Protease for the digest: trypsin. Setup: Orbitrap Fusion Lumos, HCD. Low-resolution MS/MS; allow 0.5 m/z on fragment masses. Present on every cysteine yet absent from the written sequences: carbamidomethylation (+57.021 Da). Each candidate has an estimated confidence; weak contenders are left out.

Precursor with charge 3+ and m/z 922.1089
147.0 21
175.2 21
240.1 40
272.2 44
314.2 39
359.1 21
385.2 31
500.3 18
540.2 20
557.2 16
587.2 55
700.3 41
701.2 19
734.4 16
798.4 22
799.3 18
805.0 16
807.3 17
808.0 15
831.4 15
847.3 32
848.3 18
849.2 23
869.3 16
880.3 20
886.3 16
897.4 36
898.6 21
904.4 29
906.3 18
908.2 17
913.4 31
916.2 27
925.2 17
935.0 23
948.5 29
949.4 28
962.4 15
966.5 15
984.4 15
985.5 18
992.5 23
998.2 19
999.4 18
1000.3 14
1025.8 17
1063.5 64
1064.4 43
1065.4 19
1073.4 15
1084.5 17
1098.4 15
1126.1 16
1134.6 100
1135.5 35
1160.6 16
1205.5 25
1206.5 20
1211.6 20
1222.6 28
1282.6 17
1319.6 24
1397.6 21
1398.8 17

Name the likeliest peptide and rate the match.
- GQQLLEEVTQGDM[+15.9949]NAADTFLSDLPR - confident, 99%

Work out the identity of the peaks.
175.2	y1
272.2	y2
385.2	y3
500.3	y4
587.2	y5
700.3	y6
847.3	y7
948.5	y8
1063.5	y9
1134.6	y10
1205.5	y11
1319.6	y12
984.4	y18++
314.2	b3
540.2	b5
798.4	b7
897.4	b8
1160.6	y21-H2O++
880.3	b8-NH3
916.2	p-H2O+++
701.2	y6 isotope
848.3	y7 isotope
898.6	b8 isotope
1064.4	y9 isotope
1135.5	y10 isotope
1206.5	y11 isotope

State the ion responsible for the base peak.
The ion y10 accounts for m/z 1134.6: the last 10 residues (ADTFLSDLPR), charge 1+.

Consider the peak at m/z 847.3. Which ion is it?
That's y7 at m/z 847.3, in other words the last 7 residues (FLSDLPR), charge 1+.

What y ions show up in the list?
y1, y2, y3, y4, y5, y6, y7, y8, y9, y10, y11, y12 and y18.